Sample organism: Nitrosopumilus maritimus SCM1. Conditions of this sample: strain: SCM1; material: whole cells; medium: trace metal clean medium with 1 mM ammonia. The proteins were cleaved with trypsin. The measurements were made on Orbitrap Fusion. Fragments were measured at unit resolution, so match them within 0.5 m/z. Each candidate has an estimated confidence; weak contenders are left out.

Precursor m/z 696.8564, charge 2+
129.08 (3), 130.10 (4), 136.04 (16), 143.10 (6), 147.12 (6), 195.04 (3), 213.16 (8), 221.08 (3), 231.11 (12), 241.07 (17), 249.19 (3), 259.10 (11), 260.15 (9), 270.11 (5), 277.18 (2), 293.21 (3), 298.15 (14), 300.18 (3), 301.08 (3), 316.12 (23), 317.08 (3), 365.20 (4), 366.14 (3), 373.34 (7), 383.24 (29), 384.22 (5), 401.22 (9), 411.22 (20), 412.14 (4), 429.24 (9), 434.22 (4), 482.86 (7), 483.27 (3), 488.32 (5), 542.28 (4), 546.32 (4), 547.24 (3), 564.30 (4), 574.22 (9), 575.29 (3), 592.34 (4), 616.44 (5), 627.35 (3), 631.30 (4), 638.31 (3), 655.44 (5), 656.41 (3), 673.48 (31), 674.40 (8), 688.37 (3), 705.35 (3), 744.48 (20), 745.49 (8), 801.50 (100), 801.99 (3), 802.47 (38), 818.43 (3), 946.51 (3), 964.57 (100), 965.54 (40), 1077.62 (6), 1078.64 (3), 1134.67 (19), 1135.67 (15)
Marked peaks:
129.08	y1-H2O
130.10	y1-NH3
136.04	immonium Y
147.12	y1
231.11	a2
241.07	b2-H2O
259.10	b2
298.15	b3-H2O
316.12	b3
373.34	y3
401.22	a4
411.22	b4-H2O
412.14	b4-H2O iso1
429.24	b4
482.86	y9^2+
488.32	y4
564.30	a5
574.22	b5-H2O
592.34	b5
616.44	y5
631.30	b6-H2O
655.44	y6-H2O
673.48	y6
674.40	y6 iso1
744.48	y7
745.49	y7 iso1
801.50	y8
946.51	y9-H2O
964.57	y9
965.54	y9 iso1
1077.62	y10
1078.64	y10 iso1
1134.67	y11
1135.67	y11 iso1
Top hit: EEGLYGAGQDLLK
Estimated confidence: 99%
Mods: none
Error: +3.6 ppm
Source protein: Fructose-1,6-bisphosphate aldolase/phosphatase (fbp, A9A3J9)
Location: 87-99
Species: Nitrosopumilus maritimus
Neutral mass: 1391.698 Da
Stretches of unproven order: none